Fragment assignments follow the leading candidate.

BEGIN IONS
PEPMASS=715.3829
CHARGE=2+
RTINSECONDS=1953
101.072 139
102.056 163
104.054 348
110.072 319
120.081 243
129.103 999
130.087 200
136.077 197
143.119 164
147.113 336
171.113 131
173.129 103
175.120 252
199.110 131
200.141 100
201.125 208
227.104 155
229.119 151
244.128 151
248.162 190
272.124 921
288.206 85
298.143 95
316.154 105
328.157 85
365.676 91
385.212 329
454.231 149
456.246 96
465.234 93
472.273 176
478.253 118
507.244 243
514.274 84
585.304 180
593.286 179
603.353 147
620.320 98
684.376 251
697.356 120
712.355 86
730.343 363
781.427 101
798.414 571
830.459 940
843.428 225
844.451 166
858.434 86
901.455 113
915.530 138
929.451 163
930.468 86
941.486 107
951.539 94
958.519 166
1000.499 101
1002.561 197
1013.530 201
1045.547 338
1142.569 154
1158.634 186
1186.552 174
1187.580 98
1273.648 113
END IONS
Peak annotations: 175.12: y1 +R, 507.24: y4 +ATC(+57.02), 620.32: y5 +I, 830.46: y7 +PL, 958.52: y8 +Q, 1045.55: y9 +S, 1158.63: y10 +L, 1273.65: y11 +D, 272.12: b2 +(+57.02)-VD, 385.21: b3 +L, 697.36: b6 +SQP, 941.49: y8-NH3, 514.27: y9-H2O++, 454.23: b4-H2O, 129.10: a1, 244.13: a2, 298.14: internal DLS-H2O, 316.15: internal DLS, 101.07: imm Q
Match: (+57.02)-VDLSQPLIATC(+57.02)R [likely, 80%]
Neutral mass: 1428.751 Da

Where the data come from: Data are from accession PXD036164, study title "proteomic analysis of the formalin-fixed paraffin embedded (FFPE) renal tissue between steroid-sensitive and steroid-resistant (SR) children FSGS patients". The sample is from Homo sapiens. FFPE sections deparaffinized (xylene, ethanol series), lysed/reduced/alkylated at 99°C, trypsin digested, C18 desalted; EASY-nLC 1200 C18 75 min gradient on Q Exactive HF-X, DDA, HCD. Proteolysis was carried out with trypsin. Acquired with HCD fragmentation.